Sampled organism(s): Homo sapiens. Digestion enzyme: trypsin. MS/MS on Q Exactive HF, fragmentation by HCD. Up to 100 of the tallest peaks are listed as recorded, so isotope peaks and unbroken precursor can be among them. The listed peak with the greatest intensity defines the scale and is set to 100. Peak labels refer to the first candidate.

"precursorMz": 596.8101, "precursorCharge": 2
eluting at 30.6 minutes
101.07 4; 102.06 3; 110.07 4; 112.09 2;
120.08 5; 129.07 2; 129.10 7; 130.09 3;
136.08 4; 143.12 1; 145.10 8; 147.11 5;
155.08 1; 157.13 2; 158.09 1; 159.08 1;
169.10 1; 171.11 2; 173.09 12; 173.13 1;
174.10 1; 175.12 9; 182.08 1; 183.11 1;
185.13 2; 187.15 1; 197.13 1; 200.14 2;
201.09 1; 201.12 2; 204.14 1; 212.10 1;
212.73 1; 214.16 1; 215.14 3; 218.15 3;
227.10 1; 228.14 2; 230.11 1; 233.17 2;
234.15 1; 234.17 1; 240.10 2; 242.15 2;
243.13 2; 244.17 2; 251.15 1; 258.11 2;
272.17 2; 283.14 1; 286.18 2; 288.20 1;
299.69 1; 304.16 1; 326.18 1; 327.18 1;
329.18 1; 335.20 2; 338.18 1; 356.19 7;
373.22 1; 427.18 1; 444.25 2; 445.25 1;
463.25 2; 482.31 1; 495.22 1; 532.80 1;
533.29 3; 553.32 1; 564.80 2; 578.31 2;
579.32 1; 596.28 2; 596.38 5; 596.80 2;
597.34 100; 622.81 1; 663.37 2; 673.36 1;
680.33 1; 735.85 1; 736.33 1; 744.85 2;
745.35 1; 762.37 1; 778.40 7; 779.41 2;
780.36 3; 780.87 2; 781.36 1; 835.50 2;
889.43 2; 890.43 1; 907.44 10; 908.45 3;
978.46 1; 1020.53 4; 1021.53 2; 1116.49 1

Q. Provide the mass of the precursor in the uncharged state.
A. 1191.606 Da, the result of (m/z minus 1.00728) times 2.

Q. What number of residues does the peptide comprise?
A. Number of residues: 11.

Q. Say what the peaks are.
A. 101.07 is Imm-Q, 102.06 is Imm-E, 129.10 is y1-H2O, 130.09 is y1-NH3, 145.10 is a2, 147.11 is y1, 155.08 is b2-H2O, 173.09 is b2, 174.10 is b2 13C, 234.15 is y2, 286.18 is b3, 329.18 is internal SIQ, 335.20 is y3, 463.25 is y4, 663.37 is y6, 778.40 is y7, 889.43 is y8-H2O, 890.43 is y8-H2O 13C, 907.44 is y8, 908.45 is y8 13C, 1020.53 is y9, 1021.53 is y9 13C

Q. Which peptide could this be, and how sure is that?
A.
#1 TAIEDSIQTSK [confident]